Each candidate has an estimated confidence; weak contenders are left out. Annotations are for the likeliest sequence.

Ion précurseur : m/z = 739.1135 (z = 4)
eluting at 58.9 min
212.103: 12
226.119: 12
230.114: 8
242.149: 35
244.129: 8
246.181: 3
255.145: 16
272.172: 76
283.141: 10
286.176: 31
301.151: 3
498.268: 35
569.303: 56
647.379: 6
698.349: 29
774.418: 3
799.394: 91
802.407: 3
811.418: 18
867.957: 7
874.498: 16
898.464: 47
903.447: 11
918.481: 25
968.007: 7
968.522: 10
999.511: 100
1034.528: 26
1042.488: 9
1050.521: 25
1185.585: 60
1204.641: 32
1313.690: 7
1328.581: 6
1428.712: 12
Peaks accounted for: 212.103 AAS-H2O internal, 230.114 AAS internal, 242.149 b3, 244.129 DK internal, 255.145 y2-NH3, 272.172 y2, 301.151 AAAS internal, 498.268 y4, 569.303 y5, 698.349 y6, 799.394 y7, 898.464 y8, 999.511 y9, 1042.488 y17++, 1185.585 y10, 1313.690 y11, 1428.712 y12
Ranked matches:
* VAAASAAQSLHC(+57.02)QMVDKWTVTEAPEPR | fairly high, 90%

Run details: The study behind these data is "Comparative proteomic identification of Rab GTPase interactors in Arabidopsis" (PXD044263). The sample was prepared from Arabidopsis thaliana. Experimental condition: strain: Col-0; material: roots; treatment: naphthyl acetic acid; dose: 5 µM; time: 3 days after treatment (17 days growth); medium: 0.3x Murashige and Skoog, 1% sucrose, liquid; extract: anti-GFP co-immunoprecipitation of crosslinked microsomes. The enzyme used for digestion was trypsin. MS instrument: Q Exactive.